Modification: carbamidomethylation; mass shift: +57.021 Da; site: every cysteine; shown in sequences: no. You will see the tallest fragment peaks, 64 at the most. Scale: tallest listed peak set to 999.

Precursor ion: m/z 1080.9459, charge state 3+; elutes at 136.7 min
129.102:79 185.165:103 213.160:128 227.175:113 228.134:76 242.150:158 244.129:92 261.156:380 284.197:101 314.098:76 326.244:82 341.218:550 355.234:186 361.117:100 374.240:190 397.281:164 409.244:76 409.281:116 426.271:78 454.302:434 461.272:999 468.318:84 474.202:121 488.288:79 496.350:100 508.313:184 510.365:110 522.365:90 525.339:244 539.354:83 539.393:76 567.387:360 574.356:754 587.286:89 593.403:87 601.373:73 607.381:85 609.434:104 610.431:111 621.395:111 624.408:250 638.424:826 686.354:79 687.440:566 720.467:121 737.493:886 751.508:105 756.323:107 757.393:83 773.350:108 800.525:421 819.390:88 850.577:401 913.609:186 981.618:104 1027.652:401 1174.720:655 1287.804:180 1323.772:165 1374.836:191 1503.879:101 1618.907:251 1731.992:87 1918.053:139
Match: VLQLLAVIMDNIGEIDESLFNLLILSLNK [99%]
Modifications: none | Error: +2.1 ppm | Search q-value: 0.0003 | Protein's organism: Saccharomyces cerevisiae | Order not fixed by the main ion series: V1-L2, D10-I12, G13-E14, N28-K29
Peak labels:
129.102 79 y1-H2O+
185.165 103 a2+
213.160 128 b2+
227.175 113 LL internal
228.134 76 NI internal
242.150 158 LQ internal
244.129 92 y2-NH3+
261.156 380 y2+
284.197 101 LAV internal
314.098 76 ?
326.244 82 ?
341.218 550 b3+
355.234 186 LQL internal
361.117 100 MDN internal
374.240 190 y3+
397.281 164 LLAV internal
409.244 76 ?
409.281 116 ?
426.271 78 QLLA internal
454.302 434 b4+
461.272 999 y4+
468.318 84 LQLL internal
474.202 121 IMDN internal
488.288 79 LFNL internal
496.350 100 ?
508.313 184 ?
510.365 110 ?
522.365 90 ?
525.339 244 ?
539.354 83 ?
539.393 76 a5+
567.387 360 b5+
574.356 754 y5+
587.286 89 ?
593.403 87 ?
601.373 73 ?
607.381 85 ?
609.434 104 ?
610.431 111 a6+
621.395 111 b6-NH3+
624.408 250 ?
638.424 826 b6+
686.354 79 ?
687.440 566 y6+
720.467 121 b7-NH3+
737.493 886 b7+
751.508 105 ?
756.323 107 ?
757.393 83 ?
773.350 108 ?
800.525 421 y7+
819.390 88 ?
850.577 401 b8+
913.609 186 y8+
981.618 104 b9+
1027.652 401 y9+
1174.720 655 y10+
1287.804 180 y11+
1323.772 165 b12+
1374.836 191 y12+
1503.879 101 y13+
1618.907 251 y14+
1731.992 87 y15+
1918.053 139 y17+

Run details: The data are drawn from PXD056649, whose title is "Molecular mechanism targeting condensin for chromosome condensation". The origin of the sample is Saccharomyces cerevisiae. Recorded for this sample: material: recombinant full-length Sgo1 with condensin holo-complex; treatment: BS3 crosslinking; extract: gel band, GluC then trypsin digest. Digestion: trypsin. What were the spectra measured on? Orbitrap Fusion Lumos.